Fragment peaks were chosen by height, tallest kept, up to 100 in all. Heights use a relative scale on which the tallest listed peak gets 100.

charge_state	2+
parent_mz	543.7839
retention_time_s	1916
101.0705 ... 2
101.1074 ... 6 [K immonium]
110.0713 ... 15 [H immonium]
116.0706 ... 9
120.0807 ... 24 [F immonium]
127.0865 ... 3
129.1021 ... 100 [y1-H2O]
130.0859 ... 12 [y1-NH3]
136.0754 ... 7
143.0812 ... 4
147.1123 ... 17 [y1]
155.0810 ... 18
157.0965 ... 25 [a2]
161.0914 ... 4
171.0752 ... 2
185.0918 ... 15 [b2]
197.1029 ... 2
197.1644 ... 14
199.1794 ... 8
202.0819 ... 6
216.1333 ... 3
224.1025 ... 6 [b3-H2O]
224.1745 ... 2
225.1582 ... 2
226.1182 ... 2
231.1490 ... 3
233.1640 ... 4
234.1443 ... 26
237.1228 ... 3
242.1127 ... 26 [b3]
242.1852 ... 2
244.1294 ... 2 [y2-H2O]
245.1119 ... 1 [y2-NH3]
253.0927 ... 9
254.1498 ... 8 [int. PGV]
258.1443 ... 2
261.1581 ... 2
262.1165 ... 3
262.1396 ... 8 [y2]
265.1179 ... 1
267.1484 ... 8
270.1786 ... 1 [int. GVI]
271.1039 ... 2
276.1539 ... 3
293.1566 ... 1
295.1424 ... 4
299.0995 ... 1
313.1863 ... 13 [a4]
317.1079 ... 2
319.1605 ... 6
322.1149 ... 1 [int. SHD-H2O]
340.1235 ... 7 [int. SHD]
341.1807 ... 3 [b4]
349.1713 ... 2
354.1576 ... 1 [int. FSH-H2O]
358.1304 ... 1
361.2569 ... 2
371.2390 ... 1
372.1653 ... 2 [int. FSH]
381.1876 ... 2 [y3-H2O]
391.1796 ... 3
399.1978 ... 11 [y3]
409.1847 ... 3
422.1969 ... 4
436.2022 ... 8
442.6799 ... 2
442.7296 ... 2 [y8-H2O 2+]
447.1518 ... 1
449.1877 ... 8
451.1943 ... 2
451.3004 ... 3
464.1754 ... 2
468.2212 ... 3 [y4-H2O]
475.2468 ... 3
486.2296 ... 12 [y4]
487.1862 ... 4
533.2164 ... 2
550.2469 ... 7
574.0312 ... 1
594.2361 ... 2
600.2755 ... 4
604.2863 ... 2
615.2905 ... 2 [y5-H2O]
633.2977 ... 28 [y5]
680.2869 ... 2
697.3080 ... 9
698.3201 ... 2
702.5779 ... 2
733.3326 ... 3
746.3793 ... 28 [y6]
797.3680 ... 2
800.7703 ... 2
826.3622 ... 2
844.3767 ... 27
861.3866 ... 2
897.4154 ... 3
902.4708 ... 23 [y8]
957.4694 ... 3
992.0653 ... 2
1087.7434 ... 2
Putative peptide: SPGVIFSHDK
ID confidence: high
Chemical formula: C49H75N13O15
Calculated mass: 1085.5506 Da
Precursor mass error: +2.5 ppm
Backbone bonds with an ion: 8 of 9
Neutral mass: 1085.553 Da
Order taken from the database: S1-P2
Likely also present: KIFFNSDSK/2 at m/z 543.28, with 234.1443 y2 | 242.1852 b2 | 349.1713 y3 | 436.2022 y4 | 550.2469 y5 | 844.3767 y7 | 957.4694 y8

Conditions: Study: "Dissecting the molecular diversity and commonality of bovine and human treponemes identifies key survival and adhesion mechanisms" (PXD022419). Conditions of this sample: material: cell pellet. Proteins were cut into peptides with trypsin. The experiment used Q Exactive as its mass spectrometer.